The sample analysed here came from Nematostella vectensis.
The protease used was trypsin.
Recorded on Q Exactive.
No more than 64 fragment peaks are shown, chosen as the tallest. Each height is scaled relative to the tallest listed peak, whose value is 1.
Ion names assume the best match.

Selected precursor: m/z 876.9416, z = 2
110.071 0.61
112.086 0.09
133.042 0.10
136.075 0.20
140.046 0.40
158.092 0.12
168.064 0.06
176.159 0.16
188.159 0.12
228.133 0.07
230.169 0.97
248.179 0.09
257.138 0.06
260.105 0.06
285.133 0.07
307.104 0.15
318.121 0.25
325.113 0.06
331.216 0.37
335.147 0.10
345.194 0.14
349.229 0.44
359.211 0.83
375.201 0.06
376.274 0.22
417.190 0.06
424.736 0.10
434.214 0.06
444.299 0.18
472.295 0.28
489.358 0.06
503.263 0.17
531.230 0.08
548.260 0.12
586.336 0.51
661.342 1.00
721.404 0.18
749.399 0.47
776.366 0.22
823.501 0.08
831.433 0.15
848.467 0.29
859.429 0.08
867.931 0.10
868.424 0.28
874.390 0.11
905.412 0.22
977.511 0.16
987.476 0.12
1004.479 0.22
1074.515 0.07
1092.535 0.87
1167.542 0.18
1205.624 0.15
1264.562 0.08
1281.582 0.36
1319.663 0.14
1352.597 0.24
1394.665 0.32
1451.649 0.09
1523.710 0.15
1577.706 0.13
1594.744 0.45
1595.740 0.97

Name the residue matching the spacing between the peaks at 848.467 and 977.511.
Delta = 129.044; match: glutamate (E) (residue mass 129.043).

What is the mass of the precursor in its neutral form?
Computed: 1751.869 Da. Method: (m/z − 1.00728) × 2.

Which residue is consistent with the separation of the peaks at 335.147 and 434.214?
It works out to 99.067, which fits valine (V) (residue mass 99.068).

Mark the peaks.
- y2 +C(cam)R, 335.147
- y3 +V, 434.214
- y4 +N, 548.260
- y5 +I, 661.342
- y6 +D, 776.366
- y7 +E, 905.412
- y8 +V, 1004.479
- y9 +Y, 1167.542
- y10 +N, 1281.582
- y11 +I, 1394.665
- b1 +(tmt)-E, 359.211
- b2 +I, 472.295
- b3 +N, 586.336
- b4 +Y, 749.399
- b5 +V, 848.467
- b6 +E, 977.511
- b7 +D, 1092.535
- b8 +I, 1205.624
- b9 +N, 1319.663
- y1-17, 158.092
- y2-17, 318.121
- y3-17, 417.190
- y4-17, 531.230
- y10-17, 1264.562
- b5-17, 831.433
- b7-18, 1074.515
- a1, 331.216
- a2, 444.299
- a4, 721.404
- p-18^2, 867.931
- p-17^2, 868.424
- IN internal, 228.133
- VC(cam) internal, 260.105
- Imm-R-17, 112.086
- Imm-C(cam), 133.042
- Imm-Y, 136.075
- intact tag, 230.169

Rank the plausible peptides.
(tmt)-EINYVEDINVC(cam)R (prob. 0.99)

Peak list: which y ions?
y2, y3, y4, y5, y6, y7, y8, y9, y10 and y11.

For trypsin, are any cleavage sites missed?
No, none.

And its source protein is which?
Bifunctional lysine-specific demethylase and histidyl-hydroxylase (NEMVEDRAFT_v1g230798, A7SRW5), residues 97 to 108.